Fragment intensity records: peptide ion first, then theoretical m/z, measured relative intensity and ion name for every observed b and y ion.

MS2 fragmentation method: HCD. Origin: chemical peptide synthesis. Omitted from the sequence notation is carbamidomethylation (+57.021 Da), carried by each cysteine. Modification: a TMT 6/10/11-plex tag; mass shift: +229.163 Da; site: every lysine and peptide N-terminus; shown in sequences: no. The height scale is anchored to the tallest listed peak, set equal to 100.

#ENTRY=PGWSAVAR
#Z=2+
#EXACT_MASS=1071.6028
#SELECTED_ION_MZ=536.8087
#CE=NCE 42
- 175.1190; 100 (y1)
- 246.1561; 11 (y2)
- 345.2245; 6 (y3)
- 384.2444; 14 (b2)
- 416.2616; 8 (y4)
- 503.2936; 14 (y5)
- 570.3237; 17 (b3)
- 657.3558; 39 (b4)
- 689.3729; 5 (y6)
- 728.3929; 61 (b5)
- 746.3944; 13 (y7)
- 827.4613; 15 (b6)

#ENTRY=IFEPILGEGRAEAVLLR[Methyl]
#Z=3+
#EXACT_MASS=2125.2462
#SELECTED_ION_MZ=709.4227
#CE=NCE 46
- 189.1346; 100 (y1)
- 302.2187; 6 (y2)
- 343.2543; 49 (b1)
- 415.3027; 4 (y3)
- 490.3227; 37 (b2)
- 499.8089; 13 (y9++)
- 514.3712; 5 (y4)
- 585.4083; 15 (y5)
- 592.8409; 3 (y11++)
- 619.3653; 82 (b3)
- 649.3830; 2 (y12++)
- 714.4509; 7 (y6)
- 716.4180; 14 (b4)
- 754.4514; 13 (y14++)
- 771.4299; 10 (b12++)
- 785.4880; 15 (y7)
- 806.9484; 8 (b13++)
- 829.5021; 17 (b5)
- 856.4827; 5 (b14++)
- 892.5069; 2 (y16++)
- 942.5862; 4 (b6)
- 969.5667; 2 (b16++)
- 1127.6531; 2 (y10)
- 1128.6503; 3 (b8)

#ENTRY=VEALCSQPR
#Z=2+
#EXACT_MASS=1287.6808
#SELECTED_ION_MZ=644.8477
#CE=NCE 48
- 175.1190; 55 (y1)
- 272.1717; 61 (y2)
- 329.2386; 53 (b1)
- 400.2303; 6 (y3)
- 458.2812; 97 (b2)
- 487.2623; 10 (y4)
- 529.3184; 100 (b3)
- 642.4024; 35 (b4)
- 647.2930; 4 (y5)
- 760.3770; 2 (y6)
- 802.4330; 8 (b5)
- 831.4141; 9 (y7)
- 889.4651; 2 (b6)
- 960.4567; 4 (y8)